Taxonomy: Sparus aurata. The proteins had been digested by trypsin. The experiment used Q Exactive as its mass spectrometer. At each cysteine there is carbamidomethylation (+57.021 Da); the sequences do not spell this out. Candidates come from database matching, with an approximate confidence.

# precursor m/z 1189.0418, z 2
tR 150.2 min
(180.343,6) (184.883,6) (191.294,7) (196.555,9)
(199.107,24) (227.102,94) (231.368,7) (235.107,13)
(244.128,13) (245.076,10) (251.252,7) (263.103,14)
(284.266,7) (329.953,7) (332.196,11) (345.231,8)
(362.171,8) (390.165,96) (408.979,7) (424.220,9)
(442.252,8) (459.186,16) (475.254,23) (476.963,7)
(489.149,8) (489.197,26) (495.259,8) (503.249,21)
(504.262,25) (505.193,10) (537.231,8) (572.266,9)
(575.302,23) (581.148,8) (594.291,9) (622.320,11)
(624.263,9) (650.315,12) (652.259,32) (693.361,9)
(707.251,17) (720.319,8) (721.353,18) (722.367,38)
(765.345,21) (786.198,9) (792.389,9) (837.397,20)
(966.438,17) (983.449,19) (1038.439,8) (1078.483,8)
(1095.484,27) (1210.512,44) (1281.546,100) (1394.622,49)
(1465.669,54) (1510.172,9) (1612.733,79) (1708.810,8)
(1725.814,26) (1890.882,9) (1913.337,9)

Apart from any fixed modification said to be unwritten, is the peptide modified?
No, none.

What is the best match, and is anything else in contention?
DFPEYIFAIADEEDFADELK
Probability correct: 99%

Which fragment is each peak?
199.107 is internal-PE-CO, 227.102 is internal-PE, 235.107 is a2, 245.076 is internal-DE, 263.103 is b2, 332.196 is internal-IFA, 390.165 is internal-PEY, 424.220 is internal-YIF, 489.197 is b4, 495.259 is internal-YIFA, 503.249 is internal-PEYI, 504.262 is y4, 537.231 is internal-FPEY, 575.302 is y5, 624.263 is a5, 650.315 is internal-PEYIF, 652.259 is b5, 721.353 is internal-PEYIFA, 722.367 is y6, 765.345 is b6, 837.397 is y7, 966.438 is y8, 983.449 is b8, 1095.484 is y9, 1210.512 is y10, 1281.546 is y11, 1394.622 is y12, 1465.669 is y13, 1612.733 is y14, 1708.810 is y15-NH3, 1725.814 is y15

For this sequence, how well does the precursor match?
The expected m/z is 1189.0415, making the error +0.2 ppm.

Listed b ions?
b2, b4, b5, b6 and b8.